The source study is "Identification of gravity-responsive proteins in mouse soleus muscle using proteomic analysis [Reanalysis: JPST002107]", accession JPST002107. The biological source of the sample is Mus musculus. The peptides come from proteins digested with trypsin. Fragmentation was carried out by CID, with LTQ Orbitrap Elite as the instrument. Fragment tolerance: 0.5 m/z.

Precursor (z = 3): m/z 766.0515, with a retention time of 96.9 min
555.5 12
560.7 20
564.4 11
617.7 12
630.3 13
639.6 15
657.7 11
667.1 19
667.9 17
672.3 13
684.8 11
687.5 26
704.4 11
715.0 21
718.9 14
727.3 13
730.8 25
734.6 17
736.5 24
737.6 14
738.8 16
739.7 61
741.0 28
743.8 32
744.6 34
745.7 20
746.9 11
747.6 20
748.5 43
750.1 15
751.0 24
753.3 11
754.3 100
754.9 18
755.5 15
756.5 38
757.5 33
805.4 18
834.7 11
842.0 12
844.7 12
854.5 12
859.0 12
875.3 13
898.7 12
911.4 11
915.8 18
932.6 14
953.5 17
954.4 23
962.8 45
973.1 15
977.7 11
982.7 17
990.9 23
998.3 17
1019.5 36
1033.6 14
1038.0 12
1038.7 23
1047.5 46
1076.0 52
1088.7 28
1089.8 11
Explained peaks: 687.5: y5+ | 932.6: y7+ | 1019.5: y8+ | 639.6: b11++ | 739.7: b13++ | 805.4: b14++ | 898.7: b15++ | 962.8: b16++
Best match: SEFKLELDDVTSNME(+57.02)QIIK (prob. 15%); else SEFKLELDDVTSNMEQIIK(+57.02) (prob. 5%); else (+57.02)-SEFKLELDDVTSNMEQIIK (prob. 5%)
Positional isomers that this scan does not fully resolve.
Precursor neutral mass: 2295.133 Da